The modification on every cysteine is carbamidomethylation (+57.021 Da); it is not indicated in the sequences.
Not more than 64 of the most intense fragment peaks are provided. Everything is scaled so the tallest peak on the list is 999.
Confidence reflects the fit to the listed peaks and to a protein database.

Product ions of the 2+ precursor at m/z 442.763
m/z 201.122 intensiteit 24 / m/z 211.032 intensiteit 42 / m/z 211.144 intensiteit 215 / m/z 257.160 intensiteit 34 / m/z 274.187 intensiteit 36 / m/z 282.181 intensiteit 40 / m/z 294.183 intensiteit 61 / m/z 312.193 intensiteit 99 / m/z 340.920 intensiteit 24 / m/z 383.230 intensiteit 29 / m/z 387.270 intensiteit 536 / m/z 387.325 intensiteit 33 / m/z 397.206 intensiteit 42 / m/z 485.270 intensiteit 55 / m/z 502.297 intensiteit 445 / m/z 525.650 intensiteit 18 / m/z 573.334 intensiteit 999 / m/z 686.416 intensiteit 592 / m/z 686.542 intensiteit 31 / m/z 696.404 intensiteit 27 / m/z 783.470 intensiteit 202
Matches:
  TPLAN[+0.9840]IVR, favoured, 70%
  TPLAN[+0.9840]LVR, outside chance, 30%
These differ only by I and L, which have the same mass.
Identified fragments under the best match: {"y(2)": 274.19, "y(3)": 387.27, "y(4)": 502.30, "y(5)": 573.33, "y(6)": 686.42, "y(7)": 783.47, "b(3)": 312.19, "b(4)": 383.23, "y(2)-NH3": 257.16, "y(4)-NH3": 485.27, "b(3)-H2O": 294.18, "int PL": 211.14, "int PLA": 282.18, "int PLAN[+0.9840]": 397.21}

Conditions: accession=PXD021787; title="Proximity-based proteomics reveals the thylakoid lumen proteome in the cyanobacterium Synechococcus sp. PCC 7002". Organisms in this study: Synechococcus sp. and Picosynechococcus sp. PCC 7002. APEX2 proximity labelling was used to map the thylakoid lumen proteome of the cyanobacterium Synechococcus sp. PCC 7002. Biotinylated proteins from cells expressing lumen-targeted PsbU-APEX2 were compared with those from cells expressing cytoplasmic GFP-APEX2 (two independent samples each) by label-free proteomics. Recorded for this sample: strain: PCC 7002; material: cells; medium: A+ medium, 37 °C, continuous light; treatment: biotin-phenol 2.5 mM 30 min then H2O2 10 mM 1 min (APEX2 labelling); extract: streptavidin enrichment of biotinylated proteins, on-bead trypsin digest. enzyme=trypsin. Source instrument: Q Exactive HF-X. Multiply charged fragments may be listed at their singly charged m/z, since the data were charge-deconvoluted.